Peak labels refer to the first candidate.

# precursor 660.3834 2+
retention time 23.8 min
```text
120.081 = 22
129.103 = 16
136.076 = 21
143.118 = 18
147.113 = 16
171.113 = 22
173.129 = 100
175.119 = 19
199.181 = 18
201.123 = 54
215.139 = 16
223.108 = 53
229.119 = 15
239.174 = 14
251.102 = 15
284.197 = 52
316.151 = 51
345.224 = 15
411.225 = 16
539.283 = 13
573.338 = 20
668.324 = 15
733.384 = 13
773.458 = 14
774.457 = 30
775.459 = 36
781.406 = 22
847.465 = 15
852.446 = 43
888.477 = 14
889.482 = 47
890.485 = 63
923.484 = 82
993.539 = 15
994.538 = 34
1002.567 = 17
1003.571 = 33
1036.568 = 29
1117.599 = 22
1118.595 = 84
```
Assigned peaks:
* 147.113 = y1 +K
* 411.225 = y3 +YT
* 539.283 = y4 +Q
* 668.324 = y5 +E
* 781.406 = y6 +L
* 852.446 = y7 +A
* 923.484 = y8 +A
* 1036.568 = y9 +I
* 171.113 = b2 +GL
* 284.197 = b3 +L
* 129.103 = y1-H2O
* 143.118 = a2
* 136.076 = Y immonium
Proposed sequence: GLLIAALEQYTK
Reliability: confident
Also possible: nothing close
Modified residues: none; Chemical formula: C61H102N14O18; Error: +2.0 ppm; Explained intensity: 30%; Backbone bonds with an ion: 9 of 11; Protein match: Transcriptional regulator, TetR family (VC_A0999, Q9KKV1); Protein positions: 52-63; Precursor neutral mass: 1318.752 Da; Order not fixed by the main ion series: G1-L2, Y10-T11
Probable second peptide in the scan: SLDLDSIIDAVR, charge 2, m/z 658.86; its peaks: y1 175.119, b2 201.123, b3 316.151, y3 345.224, y5 573.338, y8 888.477

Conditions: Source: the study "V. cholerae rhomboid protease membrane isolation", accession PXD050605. The sample derives from Vibrio cholerae O1 biovar El Tor str. N16961. Experimental condition: strain: N16961; material: membrane fraction; fraction: gel band 10. For digestion, trypsin was used. The instrument was Orbitrap Fusion Lumos.